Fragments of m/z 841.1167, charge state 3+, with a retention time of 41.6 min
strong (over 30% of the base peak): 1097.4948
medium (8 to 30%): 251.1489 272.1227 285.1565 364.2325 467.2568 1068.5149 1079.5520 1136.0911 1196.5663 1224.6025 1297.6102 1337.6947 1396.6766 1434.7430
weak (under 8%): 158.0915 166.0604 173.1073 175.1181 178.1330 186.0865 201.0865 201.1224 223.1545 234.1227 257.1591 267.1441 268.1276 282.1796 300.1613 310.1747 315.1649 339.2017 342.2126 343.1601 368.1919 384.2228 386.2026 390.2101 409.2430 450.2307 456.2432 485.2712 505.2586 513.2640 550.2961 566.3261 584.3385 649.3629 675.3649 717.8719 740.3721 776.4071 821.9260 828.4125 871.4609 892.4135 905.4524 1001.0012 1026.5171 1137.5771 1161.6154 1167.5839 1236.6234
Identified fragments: a2 (223.15) | b2 (251.15) | y2 (310.17) | NVE internal (343.16) | b3 (364.23) | y3 (409.24) | b5 (550.30) | b6 (649.36) | y13++ (717.87) | b16++ (821.93) | y15-NH3++ (828.41) | b17++ (871.46) | y20++ (1079.55) | y21++ (1136.09) | y10 (1137.58) | y12 (1337.69) | y13 (1434.74)
Assignment: LHLGEVVTTHPTVGSNVEELVYK, near certain
Modifications: none
Monoisotopic mass: 2520.3224 Da
Error: +2.3 ppm
Matched intensity: 27%
Bond coverage: 11 of 22
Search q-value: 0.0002
Precursor neutral mass: 2520.328 Da
Order not fixed by the main ion series: L1-H2, G4-E5, V7-H10, T12-V13, G14-N16, E18-L20, Y22-K23

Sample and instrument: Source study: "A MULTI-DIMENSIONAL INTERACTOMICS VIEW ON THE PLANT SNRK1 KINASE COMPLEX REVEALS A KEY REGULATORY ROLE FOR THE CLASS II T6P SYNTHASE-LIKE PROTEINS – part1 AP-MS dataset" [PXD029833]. Derived from Arabidopsis thaliana. Cleavage enzyme: trypsin.